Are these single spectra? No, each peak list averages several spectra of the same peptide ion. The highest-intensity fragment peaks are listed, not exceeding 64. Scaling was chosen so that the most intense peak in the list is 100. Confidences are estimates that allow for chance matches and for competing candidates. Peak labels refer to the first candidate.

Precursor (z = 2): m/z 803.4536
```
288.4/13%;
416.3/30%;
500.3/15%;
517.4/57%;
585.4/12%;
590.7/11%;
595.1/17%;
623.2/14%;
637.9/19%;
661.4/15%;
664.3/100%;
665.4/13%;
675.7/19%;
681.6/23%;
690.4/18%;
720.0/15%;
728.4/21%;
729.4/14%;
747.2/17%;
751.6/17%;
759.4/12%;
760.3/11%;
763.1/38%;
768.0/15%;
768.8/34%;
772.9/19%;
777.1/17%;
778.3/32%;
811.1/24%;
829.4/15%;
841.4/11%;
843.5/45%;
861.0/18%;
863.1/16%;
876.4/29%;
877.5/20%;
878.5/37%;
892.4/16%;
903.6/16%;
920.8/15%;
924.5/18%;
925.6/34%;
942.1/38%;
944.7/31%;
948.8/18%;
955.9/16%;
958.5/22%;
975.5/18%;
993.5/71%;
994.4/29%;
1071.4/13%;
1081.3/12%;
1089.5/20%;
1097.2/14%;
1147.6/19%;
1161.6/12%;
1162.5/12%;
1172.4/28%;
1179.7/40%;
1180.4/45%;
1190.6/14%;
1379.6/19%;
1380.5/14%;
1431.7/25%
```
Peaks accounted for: 288.4: y2 | 416.3: y3 | 517.4: y4 | 664.3: y5 | 878.5: y7 | 993.5: y8 | 1179.7: y9 | 1379.6: y11 | 690.4: y11++ | 747.2: y12++ | 728.4: b6 | 829.4: b7 | 1089.5: b9 | 1190.6: b10 | 1431.7: b12 | 500.3: y4-NH3 | 759.4: y6-H2O | 975.5: y8-H2O | 1161.6: y9-H2O | 924.5: b8-H2O | 585.4: a5 | 665.4: y5 isotope | 994.4: y8 isotope | 1380.5: y11 isotope
Possible identities:
  LISLWDTLFTQLR	99%
Modifications: none | Chemical formula: C76H120N18O20 | Calculated mass: 1604.8926 Da | Share of listed intensity explained: 43% | Bonds covered: 11 of 12 | Organism: Schizosaccharomyces pombe

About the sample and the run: The biological source of the sample is Schizosaccharomyces pombe. Fragmentation | CID. Expect fragment mass errors of up to 0.5 m/z.